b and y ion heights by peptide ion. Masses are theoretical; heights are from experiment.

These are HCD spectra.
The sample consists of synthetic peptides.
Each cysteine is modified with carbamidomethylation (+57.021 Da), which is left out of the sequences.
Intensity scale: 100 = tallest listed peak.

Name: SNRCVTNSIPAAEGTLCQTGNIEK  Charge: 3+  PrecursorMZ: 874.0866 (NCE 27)
MZ=147.113 rel=7 ion=y1
MZ=276.155 rel=6 ion=y2
MZ=389.239 rel=4 ion=y3
MZ=460.206 rel=14 ion=b8^2+
MZ=560.304 rel=14 ion=y5
MZ=610.801 rel=3 ion=y11^2+
MZ=617.282 rel=4 ion=b5
MZ=661.352 rel=10 ion=y6
MZ=718.330 rel=5 ion=b6
MZ=729.344 rel=3 ion=b14^2+
MZ=779.868 rel=6 ion=b15^2+
MZ=789.410 rel=8 ion=y7
MZ=794.885 rel=42 ion=y15^2+
MZ=832.373 rel=6 ion=b7
MZ=851.427 rel=4 ion=y16^2+
MZ=919.405 rel=27 ion=b8
MZ=949.441 rel=33 ion=y8
MZ=1002.489 rel=4 ion=y19^2+
MZ=1032.489 rel=100 ion=b9
MZ=1062.525 rel=17 ion=y9
MZ=1163.573 rel=7 ion=y10
MZ=1200.579 rel=4 ion=b11
MZ=1220.594 rel=21 ion=y11
MZ=1271.616 rel=4 ion=b12
MZ=1349.637 rel=11 ion=y12
MZ=1400.659 rel=3 ion=b13
MZ=1420.674 rel=12 ion=y13
MZ=1491.711 rel=4 ion=y14
MZ=1588.764 rel=33 ion=y15

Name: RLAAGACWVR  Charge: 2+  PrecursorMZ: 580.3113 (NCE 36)
MZ=175.119 rel=100 ion=y1
MZ=270.192 rel=3 ion=b2
MZ=270.666 rel=3 ion=b6^2+
MZ=274.187 rel=6 ion=y2
MZ=341.230 rel=3 ion=b3
MZ=412.267 rel=2 ion=b4
MZ=443.721 rel=2 ion=b8^2+
MZ=460.267 rel=8 ion=y3
MZ=469.288 rel=6 ion=b5
MZ=540.325 rel=34 ion=b6
MZ=691.334 rel=3 ion=y5
MZ=700.356 rel=86 ion=b7
MZ=748.356 rel=19 ion=y6
MZ=819.393 rel=31 ion=y7
MZ=886.435 rel=48 ion=b8
MZ=890.430 rel=76 ion=y8
MZ=985.504 rel=33 ion=b9
MZ=1003.514 rel=63 ion=y9

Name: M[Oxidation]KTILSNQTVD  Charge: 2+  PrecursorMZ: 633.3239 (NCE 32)
MZ=134.045 rel=9 ion=y1
MZ=233.113 rel=100 ion=y2
MZ=276.138 rel=75 ion=b2
MZ=302.180 rel=2 ion=b5^2+
MZ=334.161 rel=16 ion=y3
MZ=345.696 rel=4 ion=b6^2+
MZ=377.185 rel=37 ion=b3
MZ=402.718 rel=39 ion=b7^2+
MZ=462.219 rel=4 ion=y4
MZ=466.747 rel=62 ion=b8^2+
MZ=490.269 rel=59 ion=b4
MZ=517.271 rel=60 ion=b9^2+
MZ=576.262 rel=2 ion=y5
MZ=603.353 rel=82 ion=b5
MZ=663.294 rel=2 ion=y6
MZ=690.385 rel=31 ion=b6
MZ=776.378 rel=2 ion=y7
MZ=804.428 rel=33 ion=b7
MZ=889.463 rel=2 ion=y8
MZ=932.487 rel=23 ion=b8
MZ=990.510 rel=2 ion=y9
MZ=1033.535 rel=22 ion=b9

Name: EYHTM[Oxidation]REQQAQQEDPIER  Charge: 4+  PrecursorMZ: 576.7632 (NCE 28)
MZ=175.119 rel=6 ion=y1
MZ=257.653 rel=41 ion=y4^2+
MZ=304.162 rel=8 ion=y2
MZ=315.166 rel=5 ion=y5^2+
MZ=407.177 rel=3 ion=b9^3+
MZ=417.246 rel=11 ion=y3
MZ=430.172 rel=3 ion=b3
MZ=430.856 rel=4 ion=b10^3+
MZ=473.542 rel=3 ion=b11^3+
MZ=514.298 rel=100 ion=y4
MZ=516.228 rel=2 ion=b12^3+
MZ=546.232 rel=7 ion=b8^2+
MZ=559.242 rel=3 ion=b13^3+
MZ=610.262 rel=25 ion=b9^2+
MZ=629.325 rel=32 ion=y5
MZ=645.780 rel=40 ion=b10^2+
MZ=709.810 rel=40 ion=b11^2+
MZ=758.368 rel=16 ion=y6
MZ=773.839 rel=18 ion=b12^2+
MZ=838.360 rel=4 ion=b13^2+
MZ=886.427 rel=6 ion=y7
MZ=895.874 rel=8 ion=b14^2+
MZ=1290.553 rel=1 ion=b10

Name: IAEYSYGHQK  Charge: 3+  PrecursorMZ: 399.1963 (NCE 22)
MZ=147.113 rel=3 ion=y1
MZ=185.128 rel=21 ion=b2
MZ=206.619 rel=1 ion=y3^2+
MZ=235.130 rel=1 ion=y4^2+
MZ=275.171 rel=6 ion=y2
MZ=314.171 rel=2 ion=b3
MZ=316.661 rel=3 ion=y5^2+
MZ=360.177 rel=6 ion=y6^2+
MZ=412.230 rel=3 ion=y3
MZ=441.709 rel=33 ion=y7^2+
MZ=461.209 rel=1 ion=b8^2+
MZ=469.252 rel=14 ion=y4
MZ=477.234 rel=1 ion=b4
MZ=506.230 rel=33 ion=y8^2+
MZ=541.749 rel=100 ion=y9^2+
MZ=564.266 rel=1 ion=b5
MZ=632.315 rel=9 ion=y5
MZ=719.347 rel=16 ion=y6
MZ=882.410 rel=11 ion=y7
MZ=1011.453 rel=1 ion=y8

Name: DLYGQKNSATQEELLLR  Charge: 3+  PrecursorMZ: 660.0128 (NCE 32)
MZ=175.119 rel=49 ion=y1
MZ=229.118 rel=54 ion=b2
MZ=288.203 rel=30 ion=y2
MZ=392.182 rel=8 ion=b3
MZ=401.287 rel=33 ion=y3
MZ=449.203 rel=5 ion=b4
MZ=453.719 rel=5 ion=b8^2+
MZ=489.238 rel=4 ion=b9^2+
MZ=501.285 rel=5 ion=y8^2+
MZ=514.371 rel=46 ion=y4
MZ=539.762 rel=7 ion=b10^2+
MZ=577.262 rel=5 ion=b5
MZ=643.414 rel=62 ion=y5
MZ=668.312 rel=6 ion=b12^2+
MZ=701.388 rel=16 ion=y12^2+
MZ=765.418 rel=6 ion=y13^2+
MZ=772.456 rel=100 ion=y6
MZ=793.928 rel=20 ion=y14^2+
MZ=819.400 rel=11 ion=b7
MZ=875.460 rel=40 ion=y15^2+
MZ=900.515 rel=45 ion=y7
MZ=906.432 rel=10 ion=b8
MZ=977.469 rel=17 ion=b9
MZ=1001.563 rel=42 ion=y8
MZ=1072.600 rel=9 ion=y9
MZ=1159.632 rel=9 ion=y10
MZ=1273.675 rel=13 ion=y11

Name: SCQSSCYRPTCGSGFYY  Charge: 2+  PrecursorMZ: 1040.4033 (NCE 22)
MZ=248.070 rel=12 ion=b2
MZ=345.145 rel=40 ion=y2
MZ=376.129 rel=11 ion=b3
MZ=463.161 rel=12 ion=b4
MZ=492.213 rel=5 ion=y3
MZ=549.234 rel=3 ion=y4
MZ=550.193 rel=3 ion=b5
MZ=636.266 rel=4 ion=y5
MZ=693.288 rel=7 ion=y6
MZ=710.223 rel=3 ion=b6
MZ=766.290 rel=5 ion=b13^2+
MZ=794.800 rel=17 ion=b14^2+
MZ=853.319 rel=13 ion=y7
MZ=868.335 rel=87 ion=b15^2+
MZ=873.287 rel=6 ion=b7
MZ=916.872 rel=14 ion=y15^2+
MZ=949.866 rel=100 ion=b16^2+
MZ=1029.388 rel=64 ion=b8
MZ=1051.419 rel=41 ion=y9
MZ=1207.520 rel=19 ion=y10
MZ=1227.488 rel=15 ion=b10
MZ=1370.583 rel=12 ion=y11
MZ=1387.519 rel=17 ion=b11
MZ=1444.540 rel=6 ion=b12
MZ=1530.614 rel=9 ion=y12
MZ=1531.572 rel=21 ion=b13
MZ=1588.594 rel=10 ion=b14
MZ=1617.646 rel=14 ion=y13
MZ=1704.678 rel=16 ion=y14
MZ=1735.662 rel=25 ion=b15
MZ=1832.737 rel=3 ion=y15

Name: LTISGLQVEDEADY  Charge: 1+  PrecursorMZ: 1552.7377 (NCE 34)
MZ=182.081 rel=11 ion=y1
MZ=215.139 rel=67 ion=b2
MZ=297.108 rel=16 ion=y2
MZ=328.223 rel=11 ion=b3
MZ=368.145 rel=7 ion=y3
MZ=415.255 rel=28 ion=b4
MZ=472.277 rel=100 ion=b5
MZ=585.361 rel=36 ion=b6
MZ=713.419 rel=35 ion=b7
MZ=741.257 rel=3 ion=y6
MZ=812.488 rel=13 ion=b8
MZ=1056.557 rel=4 ion=b10